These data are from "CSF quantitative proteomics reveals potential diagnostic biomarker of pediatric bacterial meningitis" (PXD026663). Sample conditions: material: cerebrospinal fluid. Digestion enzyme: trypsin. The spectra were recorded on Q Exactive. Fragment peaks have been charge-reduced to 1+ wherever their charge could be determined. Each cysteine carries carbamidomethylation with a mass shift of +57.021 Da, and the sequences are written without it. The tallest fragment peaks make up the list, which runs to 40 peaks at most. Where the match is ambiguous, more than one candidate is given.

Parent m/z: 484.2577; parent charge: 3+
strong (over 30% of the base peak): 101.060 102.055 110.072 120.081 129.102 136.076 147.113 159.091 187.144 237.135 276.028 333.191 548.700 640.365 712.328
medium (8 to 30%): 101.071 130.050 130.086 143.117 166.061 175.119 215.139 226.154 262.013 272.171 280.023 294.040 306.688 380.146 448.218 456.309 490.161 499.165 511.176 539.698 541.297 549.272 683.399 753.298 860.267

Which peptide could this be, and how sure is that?
- IPKSDVVYTDWK (0.99)

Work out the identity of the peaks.
136.076  imm(Y)
129.102  y1-H2O+
333.191  y2+
712.328  y5+
640.365  b6+
147.113  y1+
159.091  imm(W)
130.086  y1-NH3+
448.218  y3+
541.297  b5+
380.146  int YTD

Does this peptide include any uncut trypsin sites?
1, on the C-terminal side of K3.